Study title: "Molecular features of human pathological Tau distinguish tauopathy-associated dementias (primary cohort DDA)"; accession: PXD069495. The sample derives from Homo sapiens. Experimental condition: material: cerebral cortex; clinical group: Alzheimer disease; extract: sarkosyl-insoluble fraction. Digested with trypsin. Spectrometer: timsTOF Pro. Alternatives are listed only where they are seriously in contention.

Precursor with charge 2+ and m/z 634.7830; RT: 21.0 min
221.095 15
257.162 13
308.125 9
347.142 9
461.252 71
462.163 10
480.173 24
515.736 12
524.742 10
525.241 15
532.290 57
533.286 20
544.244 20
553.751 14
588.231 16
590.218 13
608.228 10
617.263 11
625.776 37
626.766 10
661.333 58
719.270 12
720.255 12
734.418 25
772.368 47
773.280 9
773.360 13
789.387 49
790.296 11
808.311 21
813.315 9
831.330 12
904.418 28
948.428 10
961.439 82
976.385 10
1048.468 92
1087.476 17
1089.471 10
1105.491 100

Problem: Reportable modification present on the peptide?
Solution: No modification to report.

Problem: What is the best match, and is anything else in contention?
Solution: YGSGDQEAWQK - firm

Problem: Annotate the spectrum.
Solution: 221.10 b2, 257.16 y2-H2O, 308.13 b3, 461.25 y3, 462.16 b5-H2O, 480.17 b5, 515.74 y9-H2O^2, 524.74 y9^2, 532.29 y4, 544.24 y10-H2O^2, 590.22 b6-H2O, 608.23 b6, 625.78 parent-H2O^2, 661.33 y5, 719.27 b7-H2O, 720.26 b7-NH3, 772.37 y6-NH3, 789.39 y6, 790.30 b8-H2O, 808.31 b8, 904.42 y7, 961.44 y8, 976.39 b9-H2O, 1048.47 y9, 1087.48 y10-H2O, 1105.49 y10

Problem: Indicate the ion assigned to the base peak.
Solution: The ion at m/z 1105.491 is y10, corresponding to the last 10 residues (GSGDQEAWQK), charge 1+.

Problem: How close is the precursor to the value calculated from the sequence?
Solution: The mass error is +3.6 ppm, as the calculated m/z is 634.7807.

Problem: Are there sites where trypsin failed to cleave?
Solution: No missed cleavages.